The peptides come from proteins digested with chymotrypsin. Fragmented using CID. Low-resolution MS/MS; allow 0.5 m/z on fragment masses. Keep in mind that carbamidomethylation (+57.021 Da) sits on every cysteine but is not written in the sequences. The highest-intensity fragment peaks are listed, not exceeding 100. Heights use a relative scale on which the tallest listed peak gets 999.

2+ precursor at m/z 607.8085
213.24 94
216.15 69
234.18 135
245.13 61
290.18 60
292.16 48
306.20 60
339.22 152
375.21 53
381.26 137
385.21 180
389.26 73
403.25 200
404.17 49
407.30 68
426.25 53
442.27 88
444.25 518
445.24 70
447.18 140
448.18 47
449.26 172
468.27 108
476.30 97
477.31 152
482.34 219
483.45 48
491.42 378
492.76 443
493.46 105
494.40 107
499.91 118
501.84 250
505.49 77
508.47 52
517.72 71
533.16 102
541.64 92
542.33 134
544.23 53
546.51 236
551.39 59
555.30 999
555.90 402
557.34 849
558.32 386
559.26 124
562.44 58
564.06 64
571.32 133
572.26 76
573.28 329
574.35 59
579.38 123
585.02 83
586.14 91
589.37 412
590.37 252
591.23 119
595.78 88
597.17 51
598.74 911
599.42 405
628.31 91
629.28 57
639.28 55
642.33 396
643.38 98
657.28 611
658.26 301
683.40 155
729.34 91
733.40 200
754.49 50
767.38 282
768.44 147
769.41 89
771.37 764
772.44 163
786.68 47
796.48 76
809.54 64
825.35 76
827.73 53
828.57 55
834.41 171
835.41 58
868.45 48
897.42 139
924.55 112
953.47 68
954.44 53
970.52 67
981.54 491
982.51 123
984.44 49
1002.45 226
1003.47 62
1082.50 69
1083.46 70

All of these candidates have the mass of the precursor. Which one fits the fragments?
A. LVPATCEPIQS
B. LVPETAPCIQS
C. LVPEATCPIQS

Candidate A: LVPATCEPIQS. Per candidate, the matched b and y ions number 13 for A, 5 for B and 7 for C.

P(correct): 99%
Assigned peaks:
213.24	b2
216.15	y2-H2O
234.18	y2
292.16	b3-H2O
381.26	b4
426.25	y4-H2O
444.25	y4
445.24	y4 isotope
482.34	b5
483.45	b5 isotope
573.28	y5
574.35	y5 isotope
598.74	prec-H2O++
642.33	b6
643.38	b6 isotope
733.40	y6
771.37	b7
772.44	b7 isotope
834.41	y7
835.41	y7 isotope
868.45	b8
981.54	b9
982.51	b9 isotope
984.44	y9-H2O
1002.45	y9
1003.47	y9 isotope
1083.46	y10-H2O